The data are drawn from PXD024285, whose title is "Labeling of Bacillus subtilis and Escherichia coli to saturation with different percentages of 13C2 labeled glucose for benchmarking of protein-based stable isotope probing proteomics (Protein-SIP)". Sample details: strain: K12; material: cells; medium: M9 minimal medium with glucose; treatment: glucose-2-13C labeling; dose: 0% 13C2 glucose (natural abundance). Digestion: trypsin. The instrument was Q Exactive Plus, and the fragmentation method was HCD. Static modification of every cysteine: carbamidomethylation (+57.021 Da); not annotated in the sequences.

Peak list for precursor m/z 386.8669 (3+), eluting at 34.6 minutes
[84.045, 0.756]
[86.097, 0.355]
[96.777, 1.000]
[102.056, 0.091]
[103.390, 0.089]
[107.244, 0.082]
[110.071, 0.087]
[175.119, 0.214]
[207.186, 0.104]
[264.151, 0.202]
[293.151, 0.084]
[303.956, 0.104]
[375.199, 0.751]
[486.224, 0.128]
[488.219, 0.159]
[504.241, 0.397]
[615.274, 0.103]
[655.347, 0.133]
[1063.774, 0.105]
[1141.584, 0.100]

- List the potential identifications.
  1. LREQQEAER, 99%

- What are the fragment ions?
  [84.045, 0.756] [E-H2O immonium]
[86.097, 0.355] [L/I immonium]
[96.777, 1.000] [?]
[102.056, 0.091] [E immonium]
[103.390, 0.089] [?]
[107.244, 0.082] [?]
[110.071, 0.087] [?]
[175.119, 0.214] [y1]
[207.186, 0.104] [?]
[264.151, 0.202] [b4++]
[293.151, 0.084] [?]
[303.956, 0.104] [?]
[375.199, 0.751] [y3]
[486.224, 0.128] [?]
[488.219, 0.159] [?]
[504.241, 0.397] [y4]
[615.274, 0.103] [y5-NH3]
[655.347, 0.133] [b5]
[1063.774, 0.105] [?]
[1141.584, 0.100] [?]

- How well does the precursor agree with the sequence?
  From the calculated m/z, 386.8669, an error of 0.0 ppm follows.

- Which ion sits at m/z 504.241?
  The peak at m/z 504.241 comes from y4, that is, the last 4 residues (EAER), charge 1+.

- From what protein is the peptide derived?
  Chromosome partition protein MukB (mukB, Q8XDG0, Escherichia coli), residues 529 to 537.

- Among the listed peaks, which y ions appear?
  y1, y3 and y4.